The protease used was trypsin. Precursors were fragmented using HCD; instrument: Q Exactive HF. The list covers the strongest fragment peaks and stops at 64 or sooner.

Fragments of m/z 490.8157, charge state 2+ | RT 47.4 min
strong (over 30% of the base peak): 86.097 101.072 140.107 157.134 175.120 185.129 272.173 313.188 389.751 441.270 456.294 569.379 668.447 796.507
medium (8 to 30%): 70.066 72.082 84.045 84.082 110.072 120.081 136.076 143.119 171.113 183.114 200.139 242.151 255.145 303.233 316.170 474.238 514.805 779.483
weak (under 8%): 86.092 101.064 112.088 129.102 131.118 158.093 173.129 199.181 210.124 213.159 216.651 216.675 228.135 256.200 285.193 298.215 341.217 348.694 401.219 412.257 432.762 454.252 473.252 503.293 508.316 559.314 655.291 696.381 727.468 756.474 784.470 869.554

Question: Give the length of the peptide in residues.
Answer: Its length is 8 residues.

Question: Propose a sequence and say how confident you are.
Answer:
- ALQVLK(prop)PR (prob. 90%)

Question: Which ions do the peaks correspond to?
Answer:
| m/z | ion |
|---|---|
| 70.07 | immonium P |
| 72.08 | immonium V |
| 84.05 | immonium Q-NH3 |
| 86.10 | immonium L/I |
| 101.07 | immonium Q |
| 112.09 | immonium R-NH3 |
| 157.13 | a2 |
| 158.09 | y1-NH3 |
| 175.12 | y1 |
| 185.13 | b2 |
| 200.14 | internal QV-CO |
| 213.16 | internal VL |
| 228.14 | internal QV |
| 242.15 | internal LQ |
| 255.15 | y2-NH3 |
| 272.17 | y2 |
| 285.19 | y4 2+ |
| 298.22 | internal LK(prop) |
| 313.19 | b3 |
| 341.22 | internal LQV |
| 412.26 | b4 |
| 456.29 | y3 |
| 508.32 | b5-NH3 |
| 569.38 | y4 |
| 668.45 | y5 |
| 779.48 | y6-NH3 |
| 796.51 | y6 |

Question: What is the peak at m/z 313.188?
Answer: The ion at m/z 313.188 is b3, corresponding to the first 3 residues (ALQ), charge 1+.

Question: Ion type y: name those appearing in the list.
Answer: y1, y2, y3, y4, y5 and y6.

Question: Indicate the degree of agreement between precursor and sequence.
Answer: The m/z should be 490.8162 in theory, so the error is -1.0 ppm.